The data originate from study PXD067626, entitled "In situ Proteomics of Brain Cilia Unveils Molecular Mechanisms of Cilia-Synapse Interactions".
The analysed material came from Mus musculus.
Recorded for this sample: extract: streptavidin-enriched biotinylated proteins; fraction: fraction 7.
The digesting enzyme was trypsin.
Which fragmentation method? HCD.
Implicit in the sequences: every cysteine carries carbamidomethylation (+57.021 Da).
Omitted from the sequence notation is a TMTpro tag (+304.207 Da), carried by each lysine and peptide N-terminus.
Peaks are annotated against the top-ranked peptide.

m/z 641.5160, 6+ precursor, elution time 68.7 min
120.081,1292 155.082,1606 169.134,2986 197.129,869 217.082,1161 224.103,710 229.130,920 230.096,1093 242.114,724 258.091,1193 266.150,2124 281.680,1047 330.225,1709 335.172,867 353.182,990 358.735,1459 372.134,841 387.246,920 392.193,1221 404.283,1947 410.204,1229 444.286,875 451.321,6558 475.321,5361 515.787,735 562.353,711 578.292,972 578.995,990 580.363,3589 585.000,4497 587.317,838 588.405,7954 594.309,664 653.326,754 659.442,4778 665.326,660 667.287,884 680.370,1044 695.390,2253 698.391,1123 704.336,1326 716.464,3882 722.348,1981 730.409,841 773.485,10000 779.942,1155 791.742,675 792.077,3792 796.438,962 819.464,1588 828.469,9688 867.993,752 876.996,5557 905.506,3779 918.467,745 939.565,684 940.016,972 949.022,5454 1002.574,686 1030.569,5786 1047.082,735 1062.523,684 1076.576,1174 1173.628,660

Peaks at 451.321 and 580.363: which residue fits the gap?
The observed gap, 129.042, agrees with the residue mass of glutamate (E), 129.043.

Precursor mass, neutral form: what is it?
Neutral mass = 6 × (m/z − 1.00728) = 3843.052 Da.

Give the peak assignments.
ion	m/z
y1	451.321
y2	580.363
y3	695.390
y4	796.438
y10^2+	730.409
y11^2+	779.942
y12^2+	828.469
y13^2+	876.996
y13^3+	585.000
y14^2+	905.506
y15^2+	949.022
y17^2+	1047.082
y17^3+	698.391
b1	404.283
b2	475.321
b3	588.405
b4	659.442
b5	716.464
b6	773.485
b8	1030.569
y2-H2O	562.353
y2-H2O^2+	281.680
y12-H2O^2+	819.464
y13-H2O^2+	867.993
y15-H2O^2+	940.016
a8	1002.574
GP internal	155.082
PV-CO internal	169.134
PV internal	197.129
TD internal	217.082
SGP-H2O internal	224.103
PC-CO internal	230.096
SGP internal	242.114
PC internal	258.091
PPA internal	266.150
PPAS internal	353.182
GGPC internal	372.134
PPASG internal	410.204

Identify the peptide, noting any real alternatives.
VALAGGPCPPASGPASGPVSGPPVERPPLATDEK
Match probability: 0.99

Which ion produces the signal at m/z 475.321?
Peak at m/z 475.321, assigned b2: the first 2 residues (VA), charge 1+.